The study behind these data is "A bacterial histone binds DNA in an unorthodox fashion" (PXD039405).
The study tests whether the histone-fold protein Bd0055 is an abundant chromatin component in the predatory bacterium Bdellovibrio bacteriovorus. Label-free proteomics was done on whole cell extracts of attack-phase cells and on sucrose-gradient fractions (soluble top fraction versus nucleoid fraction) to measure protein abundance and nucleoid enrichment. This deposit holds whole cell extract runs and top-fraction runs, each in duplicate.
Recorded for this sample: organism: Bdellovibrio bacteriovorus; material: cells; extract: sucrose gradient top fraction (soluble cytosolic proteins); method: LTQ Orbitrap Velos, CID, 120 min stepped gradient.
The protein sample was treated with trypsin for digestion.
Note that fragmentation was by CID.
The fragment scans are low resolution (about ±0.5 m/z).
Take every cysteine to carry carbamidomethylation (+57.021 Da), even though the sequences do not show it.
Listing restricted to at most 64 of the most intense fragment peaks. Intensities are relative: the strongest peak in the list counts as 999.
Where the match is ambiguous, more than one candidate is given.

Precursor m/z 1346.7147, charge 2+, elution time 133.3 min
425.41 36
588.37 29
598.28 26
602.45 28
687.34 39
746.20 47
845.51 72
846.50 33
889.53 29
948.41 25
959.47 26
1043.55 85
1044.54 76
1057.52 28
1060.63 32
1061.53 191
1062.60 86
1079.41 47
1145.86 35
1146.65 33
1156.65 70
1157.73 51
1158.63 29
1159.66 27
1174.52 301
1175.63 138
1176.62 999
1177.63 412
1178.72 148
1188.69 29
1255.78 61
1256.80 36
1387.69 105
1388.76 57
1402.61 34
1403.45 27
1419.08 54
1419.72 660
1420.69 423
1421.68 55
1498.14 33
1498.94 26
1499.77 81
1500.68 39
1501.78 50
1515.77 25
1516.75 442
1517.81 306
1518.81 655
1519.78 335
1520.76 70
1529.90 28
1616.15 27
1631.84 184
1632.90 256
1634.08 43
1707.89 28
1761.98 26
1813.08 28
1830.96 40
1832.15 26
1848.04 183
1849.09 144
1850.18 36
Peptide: ILYVEQVSEIVNEPNYEAALASLK (90%)
Modifications: none
Calculated mass: 2691.4007 Da
Cleavages seen: 7 of 23
Source protein: Thiol peroxidase (tpx, Q6MQY7)
Taxon: Bdellovibrio bacteriovorus
Observed mass: 2691.415 Da
Fragment annotation:
425.41 36 ?
588.37 29 ?
598.28 26 ?
602.45 28 y6
687.34 39 ?
746.20 47 ?
845.51 72 b7
846.50 33 b7 isotope
889.53 29 ?
948.41 25 y9-NH3
959.47 26 ?
1043.55 85 b9-H2O
1044.54 76 ?
1057.52 28 ?
1060.63 32 ?
1061.53 191 b9
1062.60 86 b9 isotope
1079.41 47 ?
1145.86 35 ?
1146.65 33 ?
1156.65 70 b10-H2O
1157.73 51 ?
1158.63 29 ?
1159.66 27 ?
1174.52 301 b10
1175.63 138 b10 isotope
1176.62 999 y11
1177.63 412 y11 isotope
1178.72 148 ?
1188.69 29 ?
1255.78 61 b11-H2O
1256.80 36 ?
1387.69 105 b12
1388.76 57 b12 isotope
1402.61 34 y13-NH3
1403.45 27 y13-NH3 isotope
1419.08 54 ?
1419.72 660 y13
1420.69 423 y13 isotope
1421.68 55 ?
1498.14 33 ?
1498.94 26 ?
1499.77 81 b13-NH3
1500.68 39 ?
1501.78 50 y14-NH3
1515.77 25 ?
1516.75 442 b13
1517.81 306 b13 isotope
1518.81 655 y14
1519.78 335 y14 isotope
1520.76 70 ?
1529.90 28 ?
1616.15 27 ?
1631.84 184 y15
1632.90 256 ?
1634.08 43 ?
1707.89 28 ?
1761.98 26 ?
1813.08 28 ?
1830.96 40 y17-NH3
1832.15 26 y17-NH3 isotope
1848.04 183 y17
1849.09 144 y17 isotope
1850.18 36 ?